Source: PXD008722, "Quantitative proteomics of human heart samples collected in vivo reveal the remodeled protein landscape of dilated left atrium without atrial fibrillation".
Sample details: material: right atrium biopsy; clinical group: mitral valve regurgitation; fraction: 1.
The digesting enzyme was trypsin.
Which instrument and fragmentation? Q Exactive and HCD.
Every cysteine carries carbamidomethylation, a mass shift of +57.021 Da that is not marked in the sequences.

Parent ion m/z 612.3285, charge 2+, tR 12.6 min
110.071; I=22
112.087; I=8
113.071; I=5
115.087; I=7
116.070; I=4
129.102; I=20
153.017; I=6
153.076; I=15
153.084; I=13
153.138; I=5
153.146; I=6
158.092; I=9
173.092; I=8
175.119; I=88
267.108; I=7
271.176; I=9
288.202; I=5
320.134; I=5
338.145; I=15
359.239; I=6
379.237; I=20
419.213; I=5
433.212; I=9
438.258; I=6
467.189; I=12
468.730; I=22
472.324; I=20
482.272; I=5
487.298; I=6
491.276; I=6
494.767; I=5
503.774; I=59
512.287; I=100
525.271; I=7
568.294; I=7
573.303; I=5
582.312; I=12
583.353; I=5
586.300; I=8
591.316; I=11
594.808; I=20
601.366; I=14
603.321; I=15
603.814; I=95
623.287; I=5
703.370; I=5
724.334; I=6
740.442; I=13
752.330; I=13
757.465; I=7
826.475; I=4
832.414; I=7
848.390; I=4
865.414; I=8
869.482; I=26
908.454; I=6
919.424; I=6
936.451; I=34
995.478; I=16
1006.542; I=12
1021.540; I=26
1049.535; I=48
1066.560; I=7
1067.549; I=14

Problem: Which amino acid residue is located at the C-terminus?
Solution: The residue is arginine (R).

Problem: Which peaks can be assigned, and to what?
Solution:
175.119	y1
288.202	y2
359.239	y3
472.324	y4
601.366	y5
757.465	y6
379.237	y6++
512.287	y8++
338.145	b3
467.189	b4
623.287	b5
752.330	b6
865.414	b7
433.212	b7++
936.451	b8
468.730	b8++
1049.535	b9
525.271	b9++
158.092	y1-NH3
271.176	y2-NH3
583.353	y5-H2O
740.442	y6-NH3
869.482	y7-NH3
1006.542	y8-NH3
503.774	y8-NH3++
568.294	y9-NH3++
320.134	b3-H2O
848.390	b7-NH3
919.424	b8-NH3
173.092	a2
724.334	a6
908.454	a8
1021.540	a9
603.321	precursor-H2O++
603.814	precursor-NH3++
267.108	internal EH
110.071	immonium H
112.087	immonium R-NH3

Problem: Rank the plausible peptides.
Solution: AEHERELALR (almost certain, 99%)
Probably mixed in: TKYETDAIQR [z=2] - y4 487.298, y6 703.370, y7 832.414, y8 995.478